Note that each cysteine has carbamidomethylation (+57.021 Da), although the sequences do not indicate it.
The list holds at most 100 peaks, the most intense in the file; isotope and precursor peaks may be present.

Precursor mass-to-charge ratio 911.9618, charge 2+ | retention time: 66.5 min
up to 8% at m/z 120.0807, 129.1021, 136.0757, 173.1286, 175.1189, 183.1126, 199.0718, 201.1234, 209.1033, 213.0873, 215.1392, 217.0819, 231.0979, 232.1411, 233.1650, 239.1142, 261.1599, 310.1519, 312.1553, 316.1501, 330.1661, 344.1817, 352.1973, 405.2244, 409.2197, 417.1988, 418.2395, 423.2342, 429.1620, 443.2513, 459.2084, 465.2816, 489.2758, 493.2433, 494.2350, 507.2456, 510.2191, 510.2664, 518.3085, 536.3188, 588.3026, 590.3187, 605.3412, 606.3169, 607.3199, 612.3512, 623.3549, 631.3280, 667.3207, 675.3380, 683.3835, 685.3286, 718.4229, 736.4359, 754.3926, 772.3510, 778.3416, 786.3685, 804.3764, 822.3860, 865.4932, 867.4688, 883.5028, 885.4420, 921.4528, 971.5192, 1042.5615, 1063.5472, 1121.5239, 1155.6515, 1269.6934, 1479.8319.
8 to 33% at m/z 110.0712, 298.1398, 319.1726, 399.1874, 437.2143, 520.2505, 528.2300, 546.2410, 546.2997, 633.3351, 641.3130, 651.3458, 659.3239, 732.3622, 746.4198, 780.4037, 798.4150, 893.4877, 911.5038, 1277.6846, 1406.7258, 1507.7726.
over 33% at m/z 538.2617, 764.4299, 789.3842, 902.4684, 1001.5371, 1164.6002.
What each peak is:
* 175.1189 = y1+ +R
* 232.1411 = y2+ +G
* 319.1726 = y3+ +S
* 418.2395 = y4+ +V
* 489.2758 = y5+ +A
* 546.2997 = y6+ +G
* 675.3380 = y7+ +E
* 732.3622 = y8+ +G
* 789.3842 = y9+ +G
* 902.4684 = y10+ +L
* 1001.5371 = y11+ +V
* 1164.6002 = y12+ +Y
* 1277.6846 = y13+ +L
* 1406.7258 = y14+ +E
* 1507.7726 = y15+ +T
* 754.3926 = y15++
* 217.0819 = b2+ +DT
* 316.1501 = b3+ +V
* 417.1988 = b4+ +T
* 546.2410 = b5+ +E
* 659.3239 = b6+ +L
* 822.3860 = b7+ +Y
* 921.4528 = b8+ +V
* 772.3510 = y9-NH3+
* 885.4420 = y10-NH3+
* 199.0718 = b2-H2O+
* 298.1398 = b3-H2O+
* 399.1874 = b4-H2O+
* 528.2300 = b5-H2O+
* 641.3130 = b6-H2O+
* 804.3764 = b7-H2O+
* 631.3280 = a6+
* 173.1286 = internal TV-CO
* 183.1126 = internal TV-H2O
* 201.1234 = internal TV
* 213.0873 = internal TE-H2O
* 231.0979 = internal TE
* 312.1553 = internal VTE-H2O
* 330.1661 = internal VTE
* 344.1817 = internal TEL
* 443.2513 = internal VTEL
* 507.2456 = internal TELY
* 136.0757 = Y immonium
Best candidate: DTVTELYVLGGEGAVSGR
P(correct): 99%
PTMs: none
Theoretical neutral mass: 1821.9109 Da
Error: -1.0 ppm
Share of listed intensity explained: 60%
Backbone bonds with an ion: 16 of 17
Precursor neutral mass: 1821.909 Da

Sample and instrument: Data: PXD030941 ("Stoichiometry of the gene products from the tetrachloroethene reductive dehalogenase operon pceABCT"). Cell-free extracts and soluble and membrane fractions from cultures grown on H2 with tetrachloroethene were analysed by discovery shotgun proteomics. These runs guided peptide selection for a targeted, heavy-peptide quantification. Proteins were cut into peptides with trypsin. Instrument used: Orbitrap Exploris 480.